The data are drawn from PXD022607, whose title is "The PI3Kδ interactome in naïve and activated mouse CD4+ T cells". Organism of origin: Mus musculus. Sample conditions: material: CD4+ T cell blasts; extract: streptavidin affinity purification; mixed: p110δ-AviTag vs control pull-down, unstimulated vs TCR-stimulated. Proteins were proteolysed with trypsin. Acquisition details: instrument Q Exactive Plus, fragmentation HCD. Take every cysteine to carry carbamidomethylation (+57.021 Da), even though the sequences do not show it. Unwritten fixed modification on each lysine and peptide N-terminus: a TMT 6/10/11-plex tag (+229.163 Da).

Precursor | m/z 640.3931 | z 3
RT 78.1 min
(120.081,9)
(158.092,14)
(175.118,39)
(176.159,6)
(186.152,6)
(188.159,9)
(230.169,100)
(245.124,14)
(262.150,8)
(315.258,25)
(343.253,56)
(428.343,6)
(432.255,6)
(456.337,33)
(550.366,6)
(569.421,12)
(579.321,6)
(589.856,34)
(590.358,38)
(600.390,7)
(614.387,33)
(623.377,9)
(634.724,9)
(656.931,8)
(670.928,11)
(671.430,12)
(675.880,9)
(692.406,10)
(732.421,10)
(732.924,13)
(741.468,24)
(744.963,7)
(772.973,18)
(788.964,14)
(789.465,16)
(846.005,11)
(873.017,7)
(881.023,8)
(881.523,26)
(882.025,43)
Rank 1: LIIGDKEIFGISR
Confidence: 99%
Other candidates: none
Modifications: only the fixed ones | Chemical formula: C83[13C]8H153N19[15N]2O23 | Monoisotopic mass: 1918.1657 Da | Mass error: -4.3 ppm | Explained intensity: 80% | Bonds covered: 10 of 12 | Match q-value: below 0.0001 | Protein match: Bifunctional ligase/repressor BirA (birA, P06709) | Position in protein: 278-290 | Precursor neutral mass: 1918.157 Da
Fragment annotation:
imm F: 120.08
y1-NH3: 158.09
y1: 175.12
intact tag: 230.17
y2-NH3: 245.12
y2: 262.15
a1: 315.26
b1: 343.25
a2: 428.34
y4: 432.26
b2: 456.34
b3: 569.42
y5: 579.32
y8^2: 589.86
y8^2 isotope: 590.36
KEI internal: 600.39
b7^2: 614.39
prec-NH3^3: 634.72
b8^2: 670.93
b8^2 isotope: 671.43
y10^2: 675.88
y6: 692.41
y11^2: 732.42
y11^2 isotope: 732.92
b5: 741.47
b10^2: 772.97
y12^2: 788.96
y12^2 isotope: 789.47